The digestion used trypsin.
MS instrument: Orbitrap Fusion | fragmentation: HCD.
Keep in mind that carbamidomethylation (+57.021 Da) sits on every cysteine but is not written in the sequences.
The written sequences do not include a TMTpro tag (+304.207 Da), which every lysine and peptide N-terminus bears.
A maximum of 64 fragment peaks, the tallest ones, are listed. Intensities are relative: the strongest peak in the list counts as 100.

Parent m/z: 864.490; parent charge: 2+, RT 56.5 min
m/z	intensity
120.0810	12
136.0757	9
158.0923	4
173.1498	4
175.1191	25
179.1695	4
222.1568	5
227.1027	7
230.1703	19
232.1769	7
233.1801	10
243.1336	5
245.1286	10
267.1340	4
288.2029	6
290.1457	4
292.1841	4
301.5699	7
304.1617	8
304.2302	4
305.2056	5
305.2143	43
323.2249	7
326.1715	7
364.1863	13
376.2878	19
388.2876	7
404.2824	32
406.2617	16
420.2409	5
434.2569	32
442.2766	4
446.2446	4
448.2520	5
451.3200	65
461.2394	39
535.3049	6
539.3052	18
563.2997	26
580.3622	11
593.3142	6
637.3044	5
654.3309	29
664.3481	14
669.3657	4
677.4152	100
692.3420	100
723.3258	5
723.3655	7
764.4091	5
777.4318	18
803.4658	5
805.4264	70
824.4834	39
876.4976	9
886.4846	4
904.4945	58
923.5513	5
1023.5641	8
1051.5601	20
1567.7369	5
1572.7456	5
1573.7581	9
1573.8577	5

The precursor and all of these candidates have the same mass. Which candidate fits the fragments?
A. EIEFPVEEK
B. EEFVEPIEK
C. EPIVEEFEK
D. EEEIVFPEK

D: EEEIVFPEK. The b and y ions that match come to 3 for A, 4 for B, 3 for C and 11 for D.

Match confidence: secure
Ion assignments: 120.08: imm. F; 227.10: int. PE; 243.13: int. EI; 245.13: int. FP; 305.21: tag ion; 406.26: a1; 434.26: b1; 451.32: y1; 535.30: a2; 563.30: b2; 580.36: y2; 664.35: a3; 677.42: y3; 692.34: b3; 777.43: a4; 805.43: b4; 824.48: y4; 876.50: a5; 886.48: b5-H2O; 904.49: b5; 923.55: y5; 1023.56: a6; 1051.56: b6